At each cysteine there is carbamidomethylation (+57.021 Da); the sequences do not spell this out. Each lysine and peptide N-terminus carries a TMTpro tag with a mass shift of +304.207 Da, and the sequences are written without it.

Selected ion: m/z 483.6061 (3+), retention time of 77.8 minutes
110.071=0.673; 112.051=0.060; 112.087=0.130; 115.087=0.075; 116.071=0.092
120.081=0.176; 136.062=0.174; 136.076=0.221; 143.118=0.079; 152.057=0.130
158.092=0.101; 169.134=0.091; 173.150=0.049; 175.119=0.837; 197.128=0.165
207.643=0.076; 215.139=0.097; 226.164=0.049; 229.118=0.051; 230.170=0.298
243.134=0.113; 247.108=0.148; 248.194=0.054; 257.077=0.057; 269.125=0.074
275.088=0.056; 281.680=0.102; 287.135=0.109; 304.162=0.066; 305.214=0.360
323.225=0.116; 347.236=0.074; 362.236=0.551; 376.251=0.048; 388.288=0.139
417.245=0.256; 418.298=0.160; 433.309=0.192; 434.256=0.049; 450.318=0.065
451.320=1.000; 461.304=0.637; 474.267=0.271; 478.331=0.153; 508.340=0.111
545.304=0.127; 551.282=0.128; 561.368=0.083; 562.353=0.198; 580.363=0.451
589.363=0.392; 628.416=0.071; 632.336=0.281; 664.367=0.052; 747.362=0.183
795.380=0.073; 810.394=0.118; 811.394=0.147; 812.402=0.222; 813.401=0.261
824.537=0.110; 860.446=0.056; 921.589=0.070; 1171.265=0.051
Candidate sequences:
1. GVQLDSAGLER, 99%
Mods: only the fixed ones | Molecular formula: C55[13C]7H106N16[15N]2O21 | Mass error: +0.6 ppm | Share of listed intensity explained: 40% | Backbone bonds with an ion: 10 of 10 | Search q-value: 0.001 | Observed mass: 1447.796 Da | Residues the ladder does not order: none
Peak identities: y1 (175.12), b2 (461.30), b1 (362.24), b3 (589.36), intact tag (305.21), y6 (632.34), y4 (474.27), y3 (417.25), a2 (433.31), y7 (747.36), R-NH3 immonium (112.09), y5 (545.30), y2-NH3 (287.14), y1-NH3 (158.09), a3 (561.37), y2 (304.16), y8 (860.45)

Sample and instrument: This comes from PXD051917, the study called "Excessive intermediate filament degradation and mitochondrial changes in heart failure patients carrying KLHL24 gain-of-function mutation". Sample: Homo sapiens. Enzymatic digestion was performed using trypsin. Spectra were acquired by HCD fragmentation; the instrument was Orbitrap Exploris 480.